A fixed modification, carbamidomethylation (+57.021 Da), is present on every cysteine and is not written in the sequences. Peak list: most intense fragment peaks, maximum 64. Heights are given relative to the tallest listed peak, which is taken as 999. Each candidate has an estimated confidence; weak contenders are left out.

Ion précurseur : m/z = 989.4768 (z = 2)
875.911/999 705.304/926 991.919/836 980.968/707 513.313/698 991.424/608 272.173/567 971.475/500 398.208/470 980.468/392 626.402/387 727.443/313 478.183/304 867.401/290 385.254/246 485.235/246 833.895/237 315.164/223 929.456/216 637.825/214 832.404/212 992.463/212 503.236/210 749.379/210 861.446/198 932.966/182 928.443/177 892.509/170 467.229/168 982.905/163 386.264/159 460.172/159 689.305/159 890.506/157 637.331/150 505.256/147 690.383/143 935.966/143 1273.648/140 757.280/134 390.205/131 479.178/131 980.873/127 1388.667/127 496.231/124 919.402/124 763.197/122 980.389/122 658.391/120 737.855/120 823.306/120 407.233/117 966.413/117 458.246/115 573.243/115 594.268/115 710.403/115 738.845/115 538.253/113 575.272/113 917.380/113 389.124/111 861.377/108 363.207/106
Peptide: NISTSSDPDGNYTLQLPR (confidence 99%)
Modifications: none
Calculated mass: 1976.9439 Da
Bond coverage: 12 of 17
Neutral mass: 1976.939 Da
Labelled peaks: {"272.173": "y2", "315.164": "b3", "385.254": "y3", "398.208": "b4-H2O", "485.235": "b5-H2O", "503.236": "b5", "513.313": "y4", "573.243": "b6-NH3", "626.402": "y5", "637.331": "y11++", "705.304": "b7", "727.443": "y6", "832.404": "y15++", "867.401": "y16-NH3++", "875.911": "y16++", "890.506": "y7", "917.380": "b9", "980.468": "p-H2O++", "980.968": "p-NH3++", "1273.648": "y11", "1388.667": "y12"}

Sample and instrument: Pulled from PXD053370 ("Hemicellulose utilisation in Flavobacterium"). Source organism: Flavobacterium sp. F52. Experimental condition: material: whole cells; medium: minimal A medium with glucose. The peptides result from digestion with trypsin. Spectrometer: Orbitrap Fusion.